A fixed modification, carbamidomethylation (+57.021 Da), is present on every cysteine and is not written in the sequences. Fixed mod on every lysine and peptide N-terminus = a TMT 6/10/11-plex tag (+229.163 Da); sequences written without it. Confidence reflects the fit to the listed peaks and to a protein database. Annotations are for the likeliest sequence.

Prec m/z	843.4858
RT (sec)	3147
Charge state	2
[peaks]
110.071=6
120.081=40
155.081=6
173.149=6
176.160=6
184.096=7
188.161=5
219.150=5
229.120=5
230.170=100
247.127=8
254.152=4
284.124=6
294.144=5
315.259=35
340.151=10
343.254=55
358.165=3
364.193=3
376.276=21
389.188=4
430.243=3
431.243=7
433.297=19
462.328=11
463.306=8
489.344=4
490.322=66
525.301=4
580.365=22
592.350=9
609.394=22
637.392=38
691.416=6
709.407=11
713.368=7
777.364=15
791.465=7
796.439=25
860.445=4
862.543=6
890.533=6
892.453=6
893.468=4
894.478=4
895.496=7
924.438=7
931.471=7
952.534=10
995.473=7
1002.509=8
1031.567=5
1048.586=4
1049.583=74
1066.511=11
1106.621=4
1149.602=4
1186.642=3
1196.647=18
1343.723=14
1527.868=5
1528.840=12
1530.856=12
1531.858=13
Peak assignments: 376.276 = y_1; 433.297 = y_2; 580.365 = y_3; 709.407 = y_4; 796.439 = y_5; 952.534 = y_7; 1049.583 = y_8; 525.301 = y_8++; 1196.647 = y_9; 1343.723 = y_10; 343.254 = b_1; 490.322 = b_2; 637.392 = b_3; 791.465 = b_5; 890.533 = b_6; 1031.567 = y_8-H2O; 315.259 = a_1; 462.328 = a_2; 609.394 = a_3; 862.543 = a_6; 155.081 = internal-PG; 254.152 = internal-PGV; 120.081 = immonium F; 230.170 = intact tag
Proposed peptides:
#1 IFFPGVSEFGK (0.99)
Modifications: only the fixed ones
Molecular formula: C77[13C]8H126N14[15N]2O19
Calculated mass: 1684.9594 Da
Backbone bonds with an ion: 10 of 10
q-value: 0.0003
Protein: Cholinesterase (BCHE, P06276)
Stretches of unproven order: none

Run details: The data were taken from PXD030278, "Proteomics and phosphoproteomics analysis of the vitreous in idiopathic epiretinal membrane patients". Biological source: Homo sapiens. Sample details: material: vitreous humor. Enzyme: trypsin. MS2 spectra: HCD, acquired on Orbitrap Exploris 480.